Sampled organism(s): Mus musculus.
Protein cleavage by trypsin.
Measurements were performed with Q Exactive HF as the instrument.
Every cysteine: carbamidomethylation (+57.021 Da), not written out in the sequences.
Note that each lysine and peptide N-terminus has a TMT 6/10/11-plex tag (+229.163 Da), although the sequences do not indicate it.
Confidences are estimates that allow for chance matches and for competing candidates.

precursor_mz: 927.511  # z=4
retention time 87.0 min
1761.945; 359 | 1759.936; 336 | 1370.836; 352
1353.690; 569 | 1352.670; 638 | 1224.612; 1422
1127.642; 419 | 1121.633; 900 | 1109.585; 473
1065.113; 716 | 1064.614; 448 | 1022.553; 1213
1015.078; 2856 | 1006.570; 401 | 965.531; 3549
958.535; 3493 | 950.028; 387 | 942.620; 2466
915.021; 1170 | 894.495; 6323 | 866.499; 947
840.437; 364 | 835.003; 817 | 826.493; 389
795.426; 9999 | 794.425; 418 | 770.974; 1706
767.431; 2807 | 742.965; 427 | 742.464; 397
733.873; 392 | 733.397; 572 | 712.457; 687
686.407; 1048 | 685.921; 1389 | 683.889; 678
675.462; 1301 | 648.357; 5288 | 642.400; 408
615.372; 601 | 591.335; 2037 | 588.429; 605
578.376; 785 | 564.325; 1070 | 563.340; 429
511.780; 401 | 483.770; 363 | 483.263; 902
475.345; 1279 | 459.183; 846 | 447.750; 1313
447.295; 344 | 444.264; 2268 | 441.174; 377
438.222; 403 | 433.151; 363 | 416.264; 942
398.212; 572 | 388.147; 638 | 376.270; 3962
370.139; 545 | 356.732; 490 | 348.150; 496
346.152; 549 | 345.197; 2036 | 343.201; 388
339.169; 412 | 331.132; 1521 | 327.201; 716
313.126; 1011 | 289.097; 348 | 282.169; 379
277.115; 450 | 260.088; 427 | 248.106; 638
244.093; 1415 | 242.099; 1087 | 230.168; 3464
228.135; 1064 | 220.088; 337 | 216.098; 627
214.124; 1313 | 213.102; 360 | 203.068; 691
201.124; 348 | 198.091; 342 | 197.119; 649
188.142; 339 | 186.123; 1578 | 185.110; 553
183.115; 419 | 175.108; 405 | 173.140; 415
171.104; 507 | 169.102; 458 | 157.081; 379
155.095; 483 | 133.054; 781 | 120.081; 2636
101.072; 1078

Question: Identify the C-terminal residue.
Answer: Lysine, K.

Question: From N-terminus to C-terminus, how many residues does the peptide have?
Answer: 31 residues.

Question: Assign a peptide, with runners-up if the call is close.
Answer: {"DVFGFVAGSDQLNVISCQGLSQGRPGISLVK": "99%"}

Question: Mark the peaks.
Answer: y2 = 475.345, y3 = 588.429, y4 = 675.462, y7 = 942.620, y9 2+ = 578.376, y10 2+ = 642.400, y11 = 1370.836, y11 2+ = 685.921, y12 2+ = 742.464, y13 2+ = 770.974, y14 2+ = 835.003, y15 2+ = 915.021, y16 2+ = 958.535, y17 2+ = 1015.078, y18 2+ = 1064.614, y19 2+ = 1121.633, b1 = 345.197, b2 = 444.264, b3 = 591.335, b4 = 648.357, b5 = 795.426, b6 = 894.495, b7 = 965.531, b8 = 1022.553, b9 = 1109.585, b10 = 1224.612, b11 = 1352.670, y14-NH3 2+ = 826.493, y16-NH3 2+ = 950.028, y17-NH3 2+ = 1006.570, a3 = 563.340, a5 = 767.431, a6 = 866.499, internal-IS-H2O = 183.115, internal-IS = 201.124, internal-SD = 203.068, internal-SQ = 216.098, internal-LN = 228.135, internal-DQ = 244.093, internal-GSD = 260.088, internal-CQ = 289.097, internal-LNV = 327.201, internal-GSDQ = 388.147, internal-SCQG = 433.151, imm Q = 101.072, imm F = 120.081, y12 2+ M+1 = 742.965, y18 2+ M+1 = 1065.113

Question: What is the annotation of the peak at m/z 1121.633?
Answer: m/z 1121.633: y19 2+, the last 19 residues (NVISCQGLSQGRPGISLVK), charge 2+.

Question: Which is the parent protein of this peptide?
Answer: Collagen alpha-1(VI) chain (Col6a1, Q04857), residues 757 to 787.

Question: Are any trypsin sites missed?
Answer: No.

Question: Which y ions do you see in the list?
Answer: y2, y3, y4, y7, y9, y10, y11, y12, y13, y14, y15, y16, y17, y18 and y19.